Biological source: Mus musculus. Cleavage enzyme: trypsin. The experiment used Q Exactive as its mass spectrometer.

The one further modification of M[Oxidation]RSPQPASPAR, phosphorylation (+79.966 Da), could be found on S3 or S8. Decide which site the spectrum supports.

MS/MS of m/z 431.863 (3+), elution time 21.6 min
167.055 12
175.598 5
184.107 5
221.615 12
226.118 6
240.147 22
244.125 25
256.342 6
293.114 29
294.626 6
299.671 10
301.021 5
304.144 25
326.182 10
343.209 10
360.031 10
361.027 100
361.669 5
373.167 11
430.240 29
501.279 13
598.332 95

A fit to y4+ at 430.240, y5+ at 501.279 and y6+ at 598.332 is obtained with S3 and not with S8. It sits on S3: M[Oxidation]RS[Phospho]PQPASPAR.

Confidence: very high, 99%
Fragment matches:
598.332 y6+
430.240 y4+
304.144 b2+
240.147 b2-CH4SO+
501.279 y5+
373.167 b3-H3PO4+
343.209 y3+
326.182 y3-NH3+
299.671 y6++
226.118 internal PQ